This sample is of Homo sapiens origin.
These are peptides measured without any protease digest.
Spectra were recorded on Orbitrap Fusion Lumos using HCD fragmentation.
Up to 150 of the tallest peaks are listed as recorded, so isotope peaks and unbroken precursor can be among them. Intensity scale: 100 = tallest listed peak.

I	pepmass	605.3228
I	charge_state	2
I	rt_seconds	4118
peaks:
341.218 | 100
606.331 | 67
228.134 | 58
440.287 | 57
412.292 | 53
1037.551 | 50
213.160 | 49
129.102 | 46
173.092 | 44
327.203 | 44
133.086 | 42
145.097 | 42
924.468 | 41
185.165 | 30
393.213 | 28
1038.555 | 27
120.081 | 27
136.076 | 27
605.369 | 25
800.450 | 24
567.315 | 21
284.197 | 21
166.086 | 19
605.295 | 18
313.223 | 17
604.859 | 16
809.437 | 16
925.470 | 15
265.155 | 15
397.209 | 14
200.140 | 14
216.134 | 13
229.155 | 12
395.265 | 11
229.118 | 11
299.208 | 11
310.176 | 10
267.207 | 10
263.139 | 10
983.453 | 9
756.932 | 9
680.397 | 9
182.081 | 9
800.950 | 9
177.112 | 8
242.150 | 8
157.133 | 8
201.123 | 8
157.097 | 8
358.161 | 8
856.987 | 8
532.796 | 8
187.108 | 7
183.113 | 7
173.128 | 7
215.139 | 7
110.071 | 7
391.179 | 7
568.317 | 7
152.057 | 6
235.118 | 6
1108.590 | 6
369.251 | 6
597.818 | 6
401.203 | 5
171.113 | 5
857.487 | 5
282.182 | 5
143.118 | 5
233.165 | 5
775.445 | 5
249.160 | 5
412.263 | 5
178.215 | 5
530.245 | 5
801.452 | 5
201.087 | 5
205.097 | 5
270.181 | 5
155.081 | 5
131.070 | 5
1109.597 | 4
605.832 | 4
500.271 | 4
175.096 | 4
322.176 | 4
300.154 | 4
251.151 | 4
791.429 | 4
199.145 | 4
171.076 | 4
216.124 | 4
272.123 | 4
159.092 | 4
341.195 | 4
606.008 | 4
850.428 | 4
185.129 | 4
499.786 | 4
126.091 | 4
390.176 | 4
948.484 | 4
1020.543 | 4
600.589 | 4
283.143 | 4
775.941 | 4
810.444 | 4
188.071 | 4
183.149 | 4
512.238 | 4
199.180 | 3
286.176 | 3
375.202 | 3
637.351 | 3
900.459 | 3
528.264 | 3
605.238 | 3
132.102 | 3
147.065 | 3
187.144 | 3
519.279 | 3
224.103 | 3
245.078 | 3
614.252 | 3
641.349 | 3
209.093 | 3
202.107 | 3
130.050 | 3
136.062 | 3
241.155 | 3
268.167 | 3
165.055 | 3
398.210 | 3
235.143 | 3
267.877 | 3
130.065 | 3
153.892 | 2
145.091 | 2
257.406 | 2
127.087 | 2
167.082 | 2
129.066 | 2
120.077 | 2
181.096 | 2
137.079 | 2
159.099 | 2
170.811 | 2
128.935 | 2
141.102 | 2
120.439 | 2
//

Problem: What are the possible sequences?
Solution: TALDELGLSKY
Confidence: very high

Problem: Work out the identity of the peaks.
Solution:
mz,ion
136.076,immonium Y
137.079,immonium Y M+1
145.097,a2+
155.081,b2-H2O+
173.092,b2+
182.081,y1+
268.167,b3-H2O+
284.197,internal-LGL
286.176,b3+
300.154,internal-ALD
310.176,y2+
358.161,internal-LDE
397.209,y3+
398.210,y3+ M+1
401.203,b4+
512.238,b5-H2O+
519.279,y9++
530.245,b5+
567.315,y5+
568.317,y5+ M+1
680.397,y6+
791.429,y7-H2O+
809.437,y7+
810.444,y7+ M+1
900.459,b9+
924.468,y8+
925.470,y8+ M+1
1037.551,y9+
1038.555,y9+ M+1
1108.590,y10+
1109.597,y10+ M+1

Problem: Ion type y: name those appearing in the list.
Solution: y1, y2, y3, y5, y6, y7, y8, y9 and y10.